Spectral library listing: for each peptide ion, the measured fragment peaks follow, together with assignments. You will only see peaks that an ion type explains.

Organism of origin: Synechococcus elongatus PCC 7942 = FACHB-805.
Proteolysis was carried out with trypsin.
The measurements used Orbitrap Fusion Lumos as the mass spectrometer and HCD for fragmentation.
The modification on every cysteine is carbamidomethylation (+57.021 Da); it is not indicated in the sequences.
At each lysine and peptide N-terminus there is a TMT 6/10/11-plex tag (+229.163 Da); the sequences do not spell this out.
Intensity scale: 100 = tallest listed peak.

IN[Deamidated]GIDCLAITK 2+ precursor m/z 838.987
1. mz 133.043 abund 2 <immonium C(cam)>
2. mz 230.171 abund 87 <whole tag>
3. mz 276.066 abund 2 <internal DC>
4. mz 315.260 abund 27 <a(1)>
5. mz 343.255 abund 31 <b(1)>
6. mz 345.160 abund 2 <internal CLA>
7. mz 376.277 abund 19 <y(1)>
8. mz 389.150 abund 2 <internal IDC>
9. mz 401.168 abund 2 <internal N[Deamidated]GID>
10. mz 458.282 abund 100 <b(2)>
11. mz 460.187 abund 2 <internal DCLA>
12. mz 477.325 abund 28 <y(2)>
13. mz 515.304 abund 5 <b(3)>
14. mz 590.409 abund 12 <y(3)>
15. mz 600.393 abund 4 <a(4)>
16. mz 628.388 abund 3 <b(4)>
17. mz 661.446 abund 11 <y(4)>
18. mz 743.416 abund 12 <b(5)>
19. mz 774.530 abund 3 <y(5)>
20. mz 829.983 abund 2 <precursor-H2O^2+>
21. mz 830.483 abund 3 <precursor-NH3^2+>
22. mz 903.446 abund 4 <b(6)>
23. mz 934.562 abund 8 <y(6)>
24. mz 988.535 abund 2 <a(7)>
25. mz 1016.532 abund 4 <b(7)>
26. mz 1049.589 abund 4 <y(7)>
27. mz 1087.568 abund 8 <b(8)>
28. mz 1200.652 abund 5 <b(9)>
29. mz 1219.694 abund 20 <y(9)>
30. mz 1301.699 abund 2 <b(10)>
31. mz 1334.722 abund 11 <y(10)>
Certainty: 99%